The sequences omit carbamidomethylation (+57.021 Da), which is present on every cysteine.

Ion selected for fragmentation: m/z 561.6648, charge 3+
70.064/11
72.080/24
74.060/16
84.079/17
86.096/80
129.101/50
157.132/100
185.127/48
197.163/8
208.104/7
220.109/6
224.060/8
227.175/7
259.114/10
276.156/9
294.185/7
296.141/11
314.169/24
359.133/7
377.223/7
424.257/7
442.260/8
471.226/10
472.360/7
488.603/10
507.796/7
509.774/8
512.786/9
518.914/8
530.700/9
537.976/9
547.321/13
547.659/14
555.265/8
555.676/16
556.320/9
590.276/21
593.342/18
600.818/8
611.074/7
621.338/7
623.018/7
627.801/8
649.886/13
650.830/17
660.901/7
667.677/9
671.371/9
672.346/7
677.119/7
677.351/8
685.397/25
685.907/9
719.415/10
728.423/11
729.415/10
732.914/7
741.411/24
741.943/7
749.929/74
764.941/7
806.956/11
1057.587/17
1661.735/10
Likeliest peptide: ALEALKPELK[+43.0058]ASIEK [likely, 65%]; alternatively ALEALKPELKASIEK[+43.0058] [long shot, 10%]; alternatively ALEALK[+43.0058]PELKASIEK [long shot, 5%]
The doubt is over which residue is modified.
Fragment assignments for the first candidate:
  74.060 y1²⁺
  276.156 y2
  1057.587 y9
  593.342 y10²⁺
  649.886 y11²⁺
  685.397 y12²⁺
  749.929 y13²⁺
  185.127 b2
  314.169 b3
  129.101 y1-H2O
  741.411 y13-NH3²⁺
  157.132 a2
  70.064 immonium P
  86.096 immonium L/I

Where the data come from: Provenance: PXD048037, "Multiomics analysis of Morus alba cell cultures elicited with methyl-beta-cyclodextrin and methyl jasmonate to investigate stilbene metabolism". Sample from Morus alba. Conditions of this sample: material: suspension culture cells; extract: total protein, phenol extraction, tryptic digest. Protein cleavage by trypsin. The mass spectrometer used was 6550 iFunnel Q-TOF LC/MS, with CID as the fragmentation method.